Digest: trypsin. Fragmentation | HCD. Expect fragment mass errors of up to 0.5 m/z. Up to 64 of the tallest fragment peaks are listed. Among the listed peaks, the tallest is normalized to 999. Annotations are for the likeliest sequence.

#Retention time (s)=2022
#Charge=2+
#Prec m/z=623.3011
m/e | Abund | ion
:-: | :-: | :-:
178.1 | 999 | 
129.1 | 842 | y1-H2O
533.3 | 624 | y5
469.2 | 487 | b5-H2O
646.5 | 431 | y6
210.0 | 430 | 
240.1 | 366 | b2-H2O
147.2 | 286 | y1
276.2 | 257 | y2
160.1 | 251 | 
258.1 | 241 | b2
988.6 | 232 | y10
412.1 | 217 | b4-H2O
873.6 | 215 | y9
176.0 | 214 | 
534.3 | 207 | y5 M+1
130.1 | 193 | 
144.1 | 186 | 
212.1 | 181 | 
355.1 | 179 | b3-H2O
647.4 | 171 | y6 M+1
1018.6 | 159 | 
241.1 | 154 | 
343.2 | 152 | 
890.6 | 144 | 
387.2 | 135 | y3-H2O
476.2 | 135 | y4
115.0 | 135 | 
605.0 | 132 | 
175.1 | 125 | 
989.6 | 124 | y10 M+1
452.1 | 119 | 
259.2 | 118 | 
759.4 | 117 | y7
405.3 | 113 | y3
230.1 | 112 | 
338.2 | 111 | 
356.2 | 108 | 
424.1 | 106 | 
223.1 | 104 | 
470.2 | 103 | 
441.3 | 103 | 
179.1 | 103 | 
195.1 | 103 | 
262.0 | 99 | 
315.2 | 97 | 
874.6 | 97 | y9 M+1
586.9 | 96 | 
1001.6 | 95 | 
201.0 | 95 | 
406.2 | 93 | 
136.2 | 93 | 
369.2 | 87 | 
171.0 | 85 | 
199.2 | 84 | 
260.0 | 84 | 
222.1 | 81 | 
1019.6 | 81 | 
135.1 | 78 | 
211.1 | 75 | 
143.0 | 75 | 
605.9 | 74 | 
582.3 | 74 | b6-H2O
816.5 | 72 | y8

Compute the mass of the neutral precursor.
1244.588 Da, i.e. (m/z − 1.00728) × 2.

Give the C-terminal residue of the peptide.
Lysine [K].

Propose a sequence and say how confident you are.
{"EQDGGLIGAEEK": 0.99}

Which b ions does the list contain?
b2.

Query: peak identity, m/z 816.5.
m/z 816.5 corresponds to y8, i.e. the last 8 residues (GLIGAEEK), charge 1+.

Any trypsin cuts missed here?
Zero.

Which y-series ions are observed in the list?
y1, y2, y3, y4, y5, y6, y7, y8, y9 and y10.